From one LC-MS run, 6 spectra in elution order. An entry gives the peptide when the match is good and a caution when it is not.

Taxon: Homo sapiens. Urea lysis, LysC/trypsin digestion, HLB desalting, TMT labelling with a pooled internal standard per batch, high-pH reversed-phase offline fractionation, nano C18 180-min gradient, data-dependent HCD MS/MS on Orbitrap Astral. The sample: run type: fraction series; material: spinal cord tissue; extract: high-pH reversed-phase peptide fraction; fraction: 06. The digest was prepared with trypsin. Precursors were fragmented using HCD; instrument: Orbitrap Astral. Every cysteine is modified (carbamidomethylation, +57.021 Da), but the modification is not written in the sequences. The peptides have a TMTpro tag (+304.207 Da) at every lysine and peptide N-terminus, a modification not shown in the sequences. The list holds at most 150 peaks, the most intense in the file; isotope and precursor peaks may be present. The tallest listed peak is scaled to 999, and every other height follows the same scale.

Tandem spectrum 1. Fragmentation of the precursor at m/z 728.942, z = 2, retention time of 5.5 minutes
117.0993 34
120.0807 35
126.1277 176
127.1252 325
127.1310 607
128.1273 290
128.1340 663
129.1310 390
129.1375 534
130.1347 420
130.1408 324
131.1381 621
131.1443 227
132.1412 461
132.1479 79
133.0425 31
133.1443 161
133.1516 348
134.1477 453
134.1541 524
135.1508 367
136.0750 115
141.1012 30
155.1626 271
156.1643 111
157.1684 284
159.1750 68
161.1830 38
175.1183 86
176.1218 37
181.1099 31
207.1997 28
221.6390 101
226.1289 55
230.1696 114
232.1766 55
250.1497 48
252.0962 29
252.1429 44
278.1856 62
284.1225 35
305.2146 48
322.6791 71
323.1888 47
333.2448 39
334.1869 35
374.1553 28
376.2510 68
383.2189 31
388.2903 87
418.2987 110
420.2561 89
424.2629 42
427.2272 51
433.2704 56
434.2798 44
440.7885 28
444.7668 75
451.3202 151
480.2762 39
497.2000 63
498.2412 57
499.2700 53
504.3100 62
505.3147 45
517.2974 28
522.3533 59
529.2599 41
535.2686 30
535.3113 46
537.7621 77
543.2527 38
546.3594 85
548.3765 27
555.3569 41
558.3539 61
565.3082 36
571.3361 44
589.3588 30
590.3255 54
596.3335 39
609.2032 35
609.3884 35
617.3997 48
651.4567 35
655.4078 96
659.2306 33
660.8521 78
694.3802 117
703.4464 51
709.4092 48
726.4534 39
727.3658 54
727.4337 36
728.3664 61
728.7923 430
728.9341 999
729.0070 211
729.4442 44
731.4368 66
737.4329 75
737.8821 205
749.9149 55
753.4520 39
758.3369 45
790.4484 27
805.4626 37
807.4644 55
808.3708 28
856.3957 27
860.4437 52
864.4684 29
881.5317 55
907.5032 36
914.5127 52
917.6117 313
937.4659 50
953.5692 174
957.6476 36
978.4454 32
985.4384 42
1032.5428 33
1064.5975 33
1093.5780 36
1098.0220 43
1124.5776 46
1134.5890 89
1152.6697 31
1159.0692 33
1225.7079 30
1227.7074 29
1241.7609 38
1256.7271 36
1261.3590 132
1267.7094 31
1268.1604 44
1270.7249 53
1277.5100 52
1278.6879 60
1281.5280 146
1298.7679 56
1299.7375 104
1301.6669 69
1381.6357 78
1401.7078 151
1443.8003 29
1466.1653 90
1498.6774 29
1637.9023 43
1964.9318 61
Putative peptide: AGALNAGFK
Confidence in the match: 0.80
Assigned peaks: F immonium = 120.0807, reporter ion = 126.1277, reporter ion = 127.1252, reporter ion = 127.1310, reporter ion = 128.1273, reporter ion = 128.1340, reporter ion = 129.1310, reporter ion = 129.1375, reporter ion = 130.1347, reporter ion = 130.1408, reporter ion = 131.1381, reporter ion = 131.1443, reporter ion = 132.1412, reporter ion = 132.1479, reporter ion = 133.1443, reporter ion = 133.1516, reporter ion = 134.1477, reporter ion = 134.1541, reporter ion = 135.1508, tag ion = 305.2146, b1+ = 376.2510, b2+ = 433.2704, y1+ = 451.3202, b3+ = 504.3100, b4+ = 617.3997, y3+ = 655.4078, a5+ = 703.4464, y4-NH3+ = 709.4092, y4+ = 726.4534, b5+ = 731.4368, y6+ = 953.5692, y8-NH3+ = 1064.5975

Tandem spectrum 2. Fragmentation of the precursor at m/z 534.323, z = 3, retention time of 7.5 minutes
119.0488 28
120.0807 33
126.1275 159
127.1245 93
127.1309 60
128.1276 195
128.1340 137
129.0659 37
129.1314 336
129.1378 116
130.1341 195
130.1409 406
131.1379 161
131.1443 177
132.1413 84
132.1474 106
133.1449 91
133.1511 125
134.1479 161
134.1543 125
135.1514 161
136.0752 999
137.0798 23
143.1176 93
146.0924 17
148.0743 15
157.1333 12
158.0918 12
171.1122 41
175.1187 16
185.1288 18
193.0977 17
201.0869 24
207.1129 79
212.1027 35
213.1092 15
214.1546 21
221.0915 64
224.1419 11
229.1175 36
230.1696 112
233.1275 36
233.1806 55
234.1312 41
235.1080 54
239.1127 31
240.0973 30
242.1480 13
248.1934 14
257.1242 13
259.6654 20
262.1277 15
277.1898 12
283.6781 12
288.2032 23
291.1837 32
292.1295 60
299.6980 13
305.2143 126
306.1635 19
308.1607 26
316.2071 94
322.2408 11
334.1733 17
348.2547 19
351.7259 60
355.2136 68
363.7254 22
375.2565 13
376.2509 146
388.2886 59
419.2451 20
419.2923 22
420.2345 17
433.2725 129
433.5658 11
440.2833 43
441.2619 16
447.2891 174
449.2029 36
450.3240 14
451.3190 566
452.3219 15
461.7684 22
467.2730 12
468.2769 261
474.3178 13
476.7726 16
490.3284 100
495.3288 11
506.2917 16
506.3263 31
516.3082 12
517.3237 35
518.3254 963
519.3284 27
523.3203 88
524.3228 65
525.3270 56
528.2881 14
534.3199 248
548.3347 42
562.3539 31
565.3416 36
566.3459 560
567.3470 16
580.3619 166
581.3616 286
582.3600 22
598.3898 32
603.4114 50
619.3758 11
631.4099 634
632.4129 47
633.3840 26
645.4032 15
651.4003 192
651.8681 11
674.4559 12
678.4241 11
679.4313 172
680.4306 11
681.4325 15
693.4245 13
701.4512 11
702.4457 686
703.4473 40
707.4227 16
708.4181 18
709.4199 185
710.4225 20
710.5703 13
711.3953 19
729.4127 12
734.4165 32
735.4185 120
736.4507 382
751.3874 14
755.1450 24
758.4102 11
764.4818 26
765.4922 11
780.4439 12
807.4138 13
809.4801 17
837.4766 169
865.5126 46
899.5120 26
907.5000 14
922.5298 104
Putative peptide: AAALAYGLDK
Confidence in the match: 0.50
Alternatives: AAAIAYGLDK, 0.50
Mass alone cannot separate the I and L versions.
Assigned peaks, taking the likeliest candidate: reporter ion = 126.1275, reporter ion = 127.1245, reporter ion = 127.1309, reporter ion = 128.1276, reporter ion = 128.1340, reporter ion = 129.1314, reporter ion = 129.1378, reporter ion = 130.1341, reporter ion = 130.1409, reporter ion = 131.1379, reporter ion = 131.1443, reporter ion = 132.1413, reporter ion = 132.1474, reporter ion = 133.1449, reporter ion = 133.1511, reporter ion = 134.1479, reporter ion = 134.1543, reporter ion = 135.1514, Y immonium = 136.0752, Y immonium isotope = 137.0798, internal GL-CO = 143.1176, internal AL-CO = 157.1333, internal GL = 171.1122, internal AL = 185.1288, internal YG-CO = 193.0977, internal AY-CO = 207.1129, internal YG = 221.0915, internal LD = 229.1175, internal AY = 235.1080, y2++ = 283.6781, internal AYG = 292.1295, tag ion = 305.2143, internal YGL = 334.1733, a1+ = 348.2547, b1+ = 376.2509, a2+ = 419.2923, b2+ = 447.2891, internal YGLD = 449.2029, y1+ = 451.3190, y1+ isotope = 452.3219, y6-H2O++ = 476.7726, a3+ = 490.3284, b3+ = 518.3254, b3+ isotope = 519.3284, p+++ = 534.3199, y2-H2O+ = 548.3347, y2+ = 566.3459, y2+ isotope = 567.3470, a4+ = 603.4114, b4+ = 631.4099, b4+ isotope = 632.4129, a5+ = 674.4559, y3+ = 679.4313, y3+ isotope = 680.4306, b5+ = 702.4457, b5+ isotope = 703.4473, y4+ = 736.4507, b6+ = 865.5126, y5+ = 899.5120, b7+ = 922.5298

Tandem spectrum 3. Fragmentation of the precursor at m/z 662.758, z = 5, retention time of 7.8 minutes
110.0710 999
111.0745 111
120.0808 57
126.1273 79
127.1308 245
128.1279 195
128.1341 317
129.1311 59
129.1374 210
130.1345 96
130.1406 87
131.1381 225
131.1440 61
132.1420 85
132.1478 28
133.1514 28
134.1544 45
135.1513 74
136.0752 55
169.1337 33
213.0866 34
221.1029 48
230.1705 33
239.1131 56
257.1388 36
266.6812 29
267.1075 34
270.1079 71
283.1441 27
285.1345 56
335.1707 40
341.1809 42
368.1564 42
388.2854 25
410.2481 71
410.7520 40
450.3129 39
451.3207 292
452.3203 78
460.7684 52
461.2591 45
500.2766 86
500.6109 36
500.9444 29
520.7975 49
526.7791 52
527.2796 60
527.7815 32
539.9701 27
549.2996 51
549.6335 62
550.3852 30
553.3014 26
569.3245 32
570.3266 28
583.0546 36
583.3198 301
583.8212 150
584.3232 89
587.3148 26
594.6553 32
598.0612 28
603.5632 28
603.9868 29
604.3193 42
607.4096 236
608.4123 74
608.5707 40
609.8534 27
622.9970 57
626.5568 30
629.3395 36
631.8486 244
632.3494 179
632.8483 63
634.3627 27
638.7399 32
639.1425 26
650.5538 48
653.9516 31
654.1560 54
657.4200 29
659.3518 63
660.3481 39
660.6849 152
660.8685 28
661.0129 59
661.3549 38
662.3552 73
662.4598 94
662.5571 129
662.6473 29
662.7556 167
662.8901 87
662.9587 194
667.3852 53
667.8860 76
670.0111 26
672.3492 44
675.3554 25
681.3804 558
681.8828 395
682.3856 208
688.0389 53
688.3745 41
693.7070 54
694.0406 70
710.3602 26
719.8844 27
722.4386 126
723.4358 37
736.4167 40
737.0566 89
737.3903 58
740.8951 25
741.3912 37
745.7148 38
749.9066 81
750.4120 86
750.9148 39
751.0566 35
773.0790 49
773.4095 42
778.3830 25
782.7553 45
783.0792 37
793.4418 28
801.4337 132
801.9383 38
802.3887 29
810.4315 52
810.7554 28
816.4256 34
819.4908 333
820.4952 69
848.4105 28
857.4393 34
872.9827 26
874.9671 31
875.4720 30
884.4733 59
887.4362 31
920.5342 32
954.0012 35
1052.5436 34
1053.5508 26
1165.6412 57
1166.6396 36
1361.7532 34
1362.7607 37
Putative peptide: ARPEYMLPVHFYGRVEHTPDGVK via the M+3 peak
Confidence in the match: 0.90
Assigned peaks: H immonium = 110.0710, H immonium isotope = 111.0745, F immonium = 120.0808, reporter ion = 126.1273, reporter ion = 127.1308, reporter ion = 128.1279, reporter ion = 128.1341, reporter ion = 129.1311, reporter ion = 129.1374, reporter ion = 130.1345, reporter ion = 130.1406, reporter ion = 131.1381, reporter ion = 131.1440, reporter ion = 132.1420, reporter ion = 132.1478, reporter ion = 133.1514, reporter ion = 134.1544, reporter ion = 135.1513, Y immonium = 136.0752, internal PD = 213.0866, internal HT-H2O = 221.1029, internal HT = 239.1131, internal HF-CO = 257.1388, b2++ = 266.6812, internal EH = 267.1075, internal PDG = 270.1079, internal HF = 285.1345, internal EHT = 368.1564, y5++ = 410.2481, y5++ isotope = 410.7520, y1+ = 451.3207, y1+ isotope = 452.3203, y6++ = 460.7684, b5++ = 461.2591, b10+++ = 500.2766, b10+++ isotope = 500.6109, b10+++ 2nd isotope = 500.9444, b6++ = 526.7791, b6++ isotope = 527.2796, b6++ 2nd isotope = 527.7815, b11+++ = 549.2996, b11+++ isotope = 549.6335, y2+ = 550.3852, b7++ = 583.3198, b7++ isotope = 583.8212, b7++ 2nd isotope = 584.3232, y3+ = 607.4096, y3+ isotope = 608.4123, b8++ = 631.8486, b8++ isotope = 632.3494, b8++ 2nd isotope = 632.8483, b9++ = 681.3804, b9++ isotope = 681.8828, b9++ 2nd isotope = 682.3856, y4+ = 722.4386, y4+ isotope = 723.4358, b10-H2O++ = 740.8951, b10-NH3++ = 741.3912, b10++ = 749.9066, b10++ isotope = 750.4120, b10++ 2nd isotope = 750.9148, y5+ = 819.4908, y5+ isotope = 820.4952, y6+ = 920.5342, b6+ = 1052.5436, b6+ isotope = 1053.5508, b7+ = 1165.6412, b7+ isotope = 1166.6396, b9+ = 1361.7532, b9+ isotope = 1362.7607

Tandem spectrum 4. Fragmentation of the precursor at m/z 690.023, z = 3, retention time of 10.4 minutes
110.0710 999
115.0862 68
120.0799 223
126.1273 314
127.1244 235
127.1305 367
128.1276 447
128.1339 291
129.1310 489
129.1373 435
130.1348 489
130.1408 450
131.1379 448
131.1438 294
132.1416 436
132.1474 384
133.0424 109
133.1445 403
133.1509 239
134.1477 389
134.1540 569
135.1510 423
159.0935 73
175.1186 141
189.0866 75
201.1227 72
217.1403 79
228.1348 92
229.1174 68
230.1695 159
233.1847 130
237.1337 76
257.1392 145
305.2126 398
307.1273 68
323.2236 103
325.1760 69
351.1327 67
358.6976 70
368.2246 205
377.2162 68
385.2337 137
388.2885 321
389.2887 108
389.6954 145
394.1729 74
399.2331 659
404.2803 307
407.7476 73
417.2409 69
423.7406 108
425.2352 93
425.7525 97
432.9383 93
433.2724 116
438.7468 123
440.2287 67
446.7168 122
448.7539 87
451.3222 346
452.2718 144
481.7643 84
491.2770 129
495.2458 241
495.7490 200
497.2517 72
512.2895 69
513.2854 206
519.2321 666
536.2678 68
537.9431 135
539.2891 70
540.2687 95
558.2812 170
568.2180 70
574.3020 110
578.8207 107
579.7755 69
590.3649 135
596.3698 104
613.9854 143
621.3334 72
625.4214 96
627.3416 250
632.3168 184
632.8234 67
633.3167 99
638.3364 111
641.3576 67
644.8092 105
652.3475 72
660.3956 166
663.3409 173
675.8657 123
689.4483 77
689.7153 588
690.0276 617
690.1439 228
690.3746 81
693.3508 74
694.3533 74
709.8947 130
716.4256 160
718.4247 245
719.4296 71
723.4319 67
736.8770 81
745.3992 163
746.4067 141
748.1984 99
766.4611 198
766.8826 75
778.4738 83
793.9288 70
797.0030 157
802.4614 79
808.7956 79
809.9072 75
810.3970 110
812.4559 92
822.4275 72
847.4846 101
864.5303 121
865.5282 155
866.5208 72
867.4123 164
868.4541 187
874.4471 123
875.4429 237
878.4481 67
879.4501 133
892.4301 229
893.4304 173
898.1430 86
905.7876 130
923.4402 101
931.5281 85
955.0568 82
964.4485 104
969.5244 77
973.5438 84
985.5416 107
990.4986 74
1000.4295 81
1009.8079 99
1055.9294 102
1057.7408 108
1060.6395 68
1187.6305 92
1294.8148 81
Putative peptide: VWQCGGSLEIIPCSR via the M+2 peak
Confidence in the match: 0.90
Assigned peaks: reporter ion = 126.1273, reporter ion = 127.1244, reporter ion = 127.1305, reporter ion = 128.1276, reporter ion = 128.1339, reporter ion = 129.1310, reporter ion = 129.1373, reporter ion = 130.1348, reporter ion = 130.1408, reporter ion = 131.1379, reporter ion = 131.1438, reporter ion = 132.1416, reporter ion = 132.1474, C(cam) immonium = 133.0424, reporter ion = 133.1445, reporter ion = 133.1509, reporter ion = 134.1477, reporter ion = 134.1540, reporter ion = 135.1510, W immonium = 159.0935, y1+ = 175.1186, tag ion = 305.2126, b1+ = 404.2803, y4+ = 519.2321, b2+ = 590.3649, y5+ = 632.3168, y5+ isotope = 633.3167, b3+ = 718.4247, b3+ isotope = 719.4296, y6+ = 745.3992, y6+ isotope = 746.4067, y7+ = 874.4471, y7+ isotope = 875.4429, b4+ = 878.4481, b4+ isotope = 879.4501, y8-H2O+ = 969.5244

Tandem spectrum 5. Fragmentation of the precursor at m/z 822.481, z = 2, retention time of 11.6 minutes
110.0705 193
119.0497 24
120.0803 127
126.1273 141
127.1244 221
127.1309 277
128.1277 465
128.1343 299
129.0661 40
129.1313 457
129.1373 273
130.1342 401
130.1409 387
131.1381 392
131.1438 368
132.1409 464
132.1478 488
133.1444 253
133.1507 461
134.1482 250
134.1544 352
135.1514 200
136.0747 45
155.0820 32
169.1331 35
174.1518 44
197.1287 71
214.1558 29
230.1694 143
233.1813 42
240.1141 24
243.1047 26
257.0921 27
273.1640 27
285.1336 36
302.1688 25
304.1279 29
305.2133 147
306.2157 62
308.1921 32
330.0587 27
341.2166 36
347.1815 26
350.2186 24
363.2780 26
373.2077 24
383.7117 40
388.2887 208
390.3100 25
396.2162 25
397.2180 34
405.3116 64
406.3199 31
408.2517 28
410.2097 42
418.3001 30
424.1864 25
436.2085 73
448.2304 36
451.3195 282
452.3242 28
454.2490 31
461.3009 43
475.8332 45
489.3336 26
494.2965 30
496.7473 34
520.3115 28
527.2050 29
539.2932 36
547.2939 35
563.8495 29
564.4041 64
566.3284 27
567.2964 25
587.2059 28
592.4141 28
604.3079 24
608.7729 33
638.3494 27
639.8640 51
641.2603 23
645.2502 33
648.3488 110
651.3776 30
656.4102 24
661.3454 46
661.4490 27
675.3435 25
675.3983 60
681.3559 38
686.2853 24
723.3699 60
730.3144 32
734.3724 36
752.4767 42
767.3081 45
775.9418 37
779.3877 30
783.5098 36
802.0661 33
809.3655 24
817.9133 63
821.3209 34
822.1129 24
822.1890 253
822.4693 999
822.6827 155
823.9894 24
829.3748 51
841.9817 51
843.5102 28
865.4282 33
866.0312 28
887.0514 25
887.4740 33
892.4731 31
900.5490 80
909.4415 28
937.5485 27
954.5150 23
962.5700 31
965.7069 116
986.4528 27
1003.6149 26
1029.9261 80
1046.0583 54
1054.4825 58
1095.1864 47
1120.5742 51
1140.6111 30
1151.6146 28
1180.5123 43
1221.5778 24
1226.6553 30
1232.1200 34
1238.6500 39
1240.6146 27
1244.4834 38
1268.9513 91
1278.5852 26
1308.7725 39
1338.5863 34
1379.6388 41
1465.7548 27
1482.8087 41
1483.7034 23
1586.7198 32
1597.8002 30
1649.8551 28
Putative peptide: LDDMISTLK
Confidence in the match: 0.75
Assigned peaks: reporter ion = 126.1273, reporter ion = 127.1244, reporter ion = 127.1309, reporter ion = 128.1277, reporter ion = 128.1343, reporter ion = 129.1313, reporter ion = 129.1373, reporter ion = 130.1342, reporter ion = 130.1409, reporter ion = 131.1381, reporter ion = 131.1438, reporter ion = 132.1409, reporter ion = 132.1478, reporter ion = 133.1444, reporter ion = 133.1507, reporter ion = 134.1482, reporter ion = 134.1544, reporter ion = 135.1514, tag ion = 305.2133, tag ion isotope = 306.2157, b1+ = 418.3001, y1+ = 451.3195, y1+ isotope = 452.3242, y2+ = 564.4041, b3+ = 648.3488, y4+ = 752.4767, b4+ = 779.3877, b5+ = 892.4731, y8+ = 1226.6553

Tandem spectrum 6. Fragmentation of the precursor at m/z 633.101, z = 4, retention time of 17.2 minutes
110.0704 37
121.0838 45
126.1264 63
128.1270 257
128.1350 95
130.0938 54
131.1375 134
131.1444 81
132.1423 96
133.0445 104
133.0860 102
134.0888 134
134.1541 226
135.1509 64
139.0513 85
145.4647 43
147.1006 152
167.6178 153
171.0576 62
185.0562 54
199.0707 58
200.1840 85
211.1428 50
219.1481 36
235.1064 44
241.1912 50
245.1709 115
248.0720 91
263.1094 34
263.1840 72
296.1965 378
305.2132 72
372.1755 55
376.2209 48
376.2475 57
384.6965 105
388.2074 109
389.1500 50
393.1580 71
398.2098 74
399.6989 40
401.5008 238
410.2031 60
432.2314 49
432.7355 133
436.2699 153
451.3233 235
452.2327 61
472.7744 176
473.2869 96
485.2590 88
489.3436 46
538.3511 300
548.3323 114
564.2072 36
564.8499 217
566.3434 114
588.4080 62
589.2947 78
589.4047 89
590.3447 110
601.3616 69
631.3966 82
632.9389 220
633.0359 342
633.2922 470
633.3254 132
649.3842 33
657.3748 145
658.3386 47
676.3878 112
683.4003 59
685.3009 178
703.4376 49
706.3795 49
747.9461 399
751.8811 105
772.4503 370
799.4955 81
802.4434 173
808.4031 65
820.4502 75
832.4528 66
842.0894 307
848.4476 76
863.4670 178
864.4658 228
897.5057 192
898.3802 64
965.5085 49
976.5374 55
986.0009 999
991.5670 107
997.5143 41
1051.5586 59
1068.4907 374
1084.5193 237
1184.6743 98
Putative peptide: AIVDCIISIIEENSESK via the M+1 peak
Confidence in the match: 0.90
Assigned peaks: reporter ion = 126.1264, reporter ion = 128.1270, reporter ion = 128.1350, reporter ion = 131.1375, reporter ion = 131.1444, reporter ion = 132.1423, C(cam) immonium = 133.0445, reporter ion = 134.1541, reporter ion = 135.1509, b1+ = 376.2475, y1+ = 451.3233, b2+ = 489.3436, y2+ = 538.3511, b3+ = 588.4080, y3-H2O+ = 649.3842, b4+ = 703.4376, b5+ = 863.4670, b5+ isotope = 864.4658, b6+ = 976.5374, y6+ = 997.5143